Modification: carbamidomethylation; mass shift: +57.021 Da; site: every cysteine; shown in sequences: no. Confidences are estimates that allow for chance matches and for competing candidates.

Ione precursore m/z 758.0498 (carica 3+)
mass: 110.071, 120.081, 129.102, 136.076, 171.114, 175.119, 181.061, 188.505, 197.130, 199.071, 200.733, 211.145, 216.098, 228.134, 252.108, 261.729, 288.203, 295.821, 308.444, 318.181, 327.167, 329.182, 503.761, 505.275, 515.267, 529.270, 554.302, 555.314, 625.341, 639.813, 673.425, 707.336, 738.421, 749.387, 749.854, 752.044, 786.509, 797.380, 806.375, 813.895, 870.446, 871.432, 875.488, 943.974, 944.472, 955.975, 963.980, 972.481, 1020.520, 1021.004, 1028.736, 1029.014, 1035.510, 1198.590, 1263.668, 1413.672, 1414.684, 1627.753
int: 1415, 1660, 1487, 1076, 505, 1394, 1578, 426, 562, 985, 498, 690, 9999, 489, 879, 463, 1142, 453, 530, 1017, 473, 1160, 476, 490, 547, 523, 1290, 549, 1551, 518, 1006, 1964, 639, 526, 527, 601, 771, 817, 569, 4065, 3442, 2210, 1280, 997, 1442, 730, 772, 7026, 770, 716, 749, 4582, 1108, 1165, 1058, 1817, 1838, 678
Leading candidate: SQLGFLNVTNYCHLAHELR
Conf.: high, 99%
PTMs: only the fixed ones
Molecular formula: C100H154N30O29S
Calculated monoisotopic mass: 2271.1219 Da
Mass error: +2.5 ppm
Explained intensity: 73%
Cleavages seen: 14 of 18
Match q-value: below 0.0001
Organism: Homo sapiens
Precursor neutral mass: 2271.128 Da
Labelled peaks: 175.12 y1 | 288.20 y2 | 554.30 y4 | 625.34 y5 | 738.42 y6 | 875.49 y7 | 1035.51 y8 | 1198.59 y9 | 1413.67 y11 | 707.34 y11++ | 813.90 y13++ | 870.45 y14++ | 943.97 y15++ | 972.48 y16++ | 1029.01 y17++ | 216.10 b2 | 329.18 b3 | 963.98 y16-NH3++ | 1020.52 y17-NH3++ | 199.07 b2-NH3 | 515.27 b5-H2O | 752.04 precursor-H2O+++ | 171.11 int LG | 228.13 int LN | 318.18 int LGF | 110.07 Imm-H | 120.08 Imm-F | 136.08 Imm-Y | 944.47 y15++ isotope | 1414.68 y11 isotope

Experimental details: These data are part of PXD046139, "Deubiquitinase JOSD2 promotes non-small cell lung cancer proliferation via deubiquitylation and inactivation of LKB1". The sample material stems from Homo sapiens. The sample: material: cell lysate affinity pull-down. Peptides were generated by digestion with trypsin. Peptides were fragmented with HCD and the spectra were recorded on Q Exactive Plus.